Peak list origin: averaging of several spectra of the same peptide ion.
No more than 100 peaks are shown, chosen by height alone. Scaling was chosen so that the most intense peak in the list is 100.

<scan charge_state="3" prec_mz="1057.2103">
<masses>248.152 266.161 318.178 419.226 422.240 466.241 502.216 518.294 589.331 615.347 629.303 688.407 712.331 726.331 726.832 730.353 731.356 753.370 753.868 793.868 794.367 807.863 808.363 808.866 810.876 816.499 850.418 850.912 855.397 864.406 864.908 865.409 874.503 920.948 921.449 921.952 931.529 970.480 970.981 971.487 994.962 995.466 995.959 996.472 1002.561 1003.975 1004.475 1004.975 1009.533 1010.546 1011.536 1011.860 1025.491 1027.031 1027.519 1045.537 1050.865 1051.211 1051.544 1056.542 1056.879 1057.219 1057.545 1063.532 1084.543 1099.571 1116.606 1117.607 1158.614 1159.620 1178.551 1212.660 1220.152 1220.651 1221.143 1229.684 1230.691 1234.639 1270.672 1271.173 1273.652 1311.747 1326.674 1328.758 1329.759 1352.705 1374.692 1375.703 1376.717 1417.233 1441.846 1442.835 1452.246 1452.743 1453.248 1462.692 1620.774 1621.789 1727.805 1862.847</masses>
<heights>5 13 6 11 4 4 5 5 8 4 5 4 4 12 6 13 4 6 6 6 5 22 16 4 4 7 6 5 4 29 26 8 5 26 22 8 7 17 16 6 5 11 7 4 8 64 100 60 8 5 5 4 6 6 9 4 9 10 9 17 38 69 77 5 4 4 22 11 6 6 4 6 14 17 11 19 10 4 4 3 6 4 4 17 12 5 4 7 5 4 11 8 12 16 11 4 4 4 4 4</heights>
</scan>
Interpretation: HKAEYTPHVDTGDYIIVLN(+0.98)ADKVAVTGNK
Estimated confidence: very high, 99%
Backbone bonds with an ion: 22 of 28; Source protein: Large ribosomal subunit protein uL13 (rplM, P0AA10); Location: 40-68; Organism: Escherichia coli
Identified fragments: 248.152 (b2-18), 266.161 (b2), 318.178 (y3), 419.226 (y4), 466.241 (b4), 518.294 (y5), 589.331 (y6), 629.303 (b5), 688.407 (y7), 726.331 (b13^2), 726.832 (b13^2 13C), 730.353 (b6), 731.356 (b6 13C), 807.863 (b14^2), 808.363 (b14^2 13C), 808.866 (b14^2 13C2), 816.499 (y8), 855.397 (b15-18^2), 864.406 (b15^2), 864.908 (b15^2 13C), 865.409 (b15^2 13C2), 920.948 (b16^2), 921.449 (b16^2 13C), 921.952 (b16^2 13C2), 931.529 (y9), 970.480 (b17^2), 970.981 (b17^2 13C), 971.487 (b17^2 13C2), 1002.561 (y10), 1011.536 (y28^3), 1011.860 (y28^3 13C), 1027.031 (b18^2), 1027.519 (b18^2 13C), 1045.537 (b9-18), 1057.219 (precursor^3), 1057.545 (precursor^3 13C), 1063.532 (b9), 1084.543 (b19^2), 1099.571 (y11-18), 1178.551 (b10), 1212.660 (y12-18), 1311.747 (y13-18), 1326.674 (b24^2), 1352.705 (y25^2), 1417.233 (y26^2), 1727.805 (b15)

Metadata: Origin (species): Escherichia coli. Frag. method: HCD.